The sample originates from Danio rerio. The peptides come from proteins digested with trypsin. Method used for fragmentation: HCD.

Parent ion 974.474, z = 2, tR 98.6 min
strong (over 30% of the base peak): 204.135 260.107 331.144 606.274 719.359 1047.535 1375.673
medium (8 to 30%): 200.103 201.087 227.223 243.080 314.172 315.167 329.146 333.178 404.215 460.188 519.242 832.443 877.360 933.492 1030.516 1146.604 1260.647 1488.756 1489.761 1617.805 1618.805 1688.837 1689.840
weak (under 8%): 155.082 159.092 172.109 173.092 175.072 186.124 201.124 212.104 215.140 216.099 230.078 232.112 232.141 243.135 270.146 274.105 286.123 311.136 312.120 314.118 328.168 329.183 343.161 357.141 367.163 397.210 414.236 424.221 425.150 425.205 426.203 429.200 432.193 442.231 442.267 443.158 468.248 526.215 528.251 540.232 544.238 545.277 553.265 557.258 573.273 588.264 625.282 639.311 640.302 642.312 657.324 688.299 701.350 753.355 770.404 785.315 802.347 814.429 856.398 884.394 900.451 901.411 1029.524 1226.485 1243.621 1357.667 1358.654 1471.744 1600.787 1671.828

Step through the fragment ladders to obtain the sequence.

Precursor (2+) at m/z 974.474: neutral mass 1946.933 Da.

Here is the y series, read from the C-terminus and starting from water plus a proton (19.018):
y2 204.135: +185.117 = a gap that could be G + K
y3 333.178: +129.043 = E
y4 404.215: +71.037 = A
y5 519.242: +115.027 = D
y6 606.274: +87.032 = S
y7 719.359: +113.085 = L/I
y8 832.443: +113.084 = L/I
y9 933.492: +101.049 = T
y10 1047.535: +114.043 = N
y11 1146.604: +99.069 = V
y12 1260.647: +114.043 = N
y13 1375.673: +115.026 = D
y14 1488.756: +113.083 = L/I
y15 1617.805: +129.049 = E
y16 1688.837: +71.032 = A
Going from the last y ion to the whole peptide (MH+): 259.10 = a gap that could be C + R, or M + Q

b ladder, read from the N-terminal end, beginning with a proton (1.007):
b2 260.107: +259.100 = a gap that could be C + R, or M + Q
b3 331.144: +71.037 = A
b4 460.188: +129.044 = E
b5 573.273: +113.085 = L/I
b6 688.299: +115.026 = D
b7 802.347: +114.048 = N
b8 901.411: +99.064 = V

Result: [259.100 Da]AELDNVNTLLSDAE[185.117 Da], incomplete where a mass is shown. Leu and Ile weigh the same, so both are written L.

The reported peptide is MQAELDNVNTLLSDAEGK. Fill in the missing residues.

MQ weighs 259.099, for the gap of 259.100.
GK weighs 185.116, for the gap of 185.117.
Whole peptide: calculated 1946.926 Da, measured 1946.933.

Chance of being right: 99%
Interpreted peaks:
204.135 y2
333.178 y3
404.215 y4
519.242 y5
606.274 y6
719.359 y7
832.443 y8
933.492 y9
1047.535 y10
1146.604 y11
1260.647 y12
1375.673 y13
1488.756 y14
1617.805 y15
1688.837 y16
260.107 b2
331.144 b3
460.188 b4
573.273 b5
688.299 b6
802.347 b7
901.411 b8
186.124 y2-H2O
315.167 y3-H2O
588.264 y6-H2O
701.350 y7-H2O
814.429 y8-H2O
1029.524 y10-H2O
1030.516 y10-NH3
1243.621 y12-NH3
1357.667 y13-H2O
1358.654 y13-NH3
1471.744 y14-NH3
1600.787 y15-NH3
243.080 b2-NH3
314.118 b3-NH3
443.158 b4-NH3
785.315 b7-NH3
232.112 a2
432.193 a4
545.277 a5
172.109 internal QA-CO
173.092 internal AE-CO
200.103 internal QA
201.087 internal AE
201.124 internal LS
215.140 internal TL
216.099 internal NT
230.078 internal DN
243.135 internal EL
274.105 internal SDA
311.136 internal QAE-H2O
314.172 internal AEL
329.146 internal QAE
329.183 internal NTL
343.161 internal LDN
429.200 internal AELD
442.231 internal QAEL
442.267 internal NTLL
1489.761 y14 13C
1618.805 y15 13C
1689.840 y16 13C